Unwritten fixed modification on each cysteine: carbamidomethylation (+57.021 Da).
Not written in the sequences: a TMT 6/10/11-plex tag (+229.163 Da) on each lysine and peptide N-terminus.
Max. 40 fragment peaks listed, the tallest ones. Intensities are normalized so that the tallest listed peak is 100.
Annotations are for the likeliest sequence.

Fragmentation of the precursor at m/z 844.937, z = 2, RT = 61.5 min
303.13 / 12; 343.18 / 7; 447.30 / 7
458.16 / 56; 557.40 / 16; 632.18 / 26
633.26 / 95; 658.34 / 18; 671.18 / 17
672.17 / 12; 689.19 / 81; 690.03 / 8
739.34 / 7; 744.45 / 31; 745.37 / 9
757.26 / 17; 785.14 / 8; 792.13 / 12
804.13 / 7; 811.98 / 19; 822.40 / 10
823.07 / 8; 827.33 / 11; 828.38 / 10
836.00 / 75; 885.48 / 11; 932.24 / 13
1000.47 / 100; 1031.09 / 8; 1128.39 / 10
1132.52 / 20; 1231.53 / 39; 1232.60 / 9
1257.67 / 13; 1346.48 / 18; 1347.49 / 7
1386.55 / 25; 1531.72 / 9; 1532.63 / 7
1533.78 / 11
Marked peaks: 303.13 (y2+ +QR), 689.19 (y5+ +QEE), 804.13 (y6+ +D), 932.24 (y7+ +Q), 1132.52 (y9+ +TV), 1231.53 (y10+ +V), 1346.48 (y11+ +D), 343.18 (b1+ +L), 458.16 (b2+ +D), 557.40 (b3+ +V), 658.34 (b4+ +T), 757.26 (b5+ +V), 885.48 (b6+ +Q), 1000.47 (b7+ +D), 1128.39 (b8+ +Q), 1257.67 (b9+ +E), 1386.55 (b10+ +E), 671.18 (y5-H2O+), 739.34 (b5-H2O+), 836.00 (p-H2O++), 690.03 (y5+ 13C), 1232.60 (y10+ 13C), 1347.49 (y11+ 13C)
Peptide matches:
1. LDVTVQDQEEQR (99%)
Elemental formula: C67[13C]4H118N19[15N]O27
Monoisotopic mass: 1687.8580 Da
Share of listed intensity explained: 67%
Backbone bonds with an ion: 10 of 11
Protein: Ethanolamine kinase 1 (Etnk1, Q9D4V0)
Position in protein: 17-28

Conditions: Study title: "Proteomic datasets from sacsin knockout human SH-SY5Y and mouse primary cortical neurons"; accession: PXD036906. The sample under study is from Mus musculus. For digestion, trypsin was used. Fragmentation was carried out by CID. The fragment scans are low resolution (about ±0.5 m/z).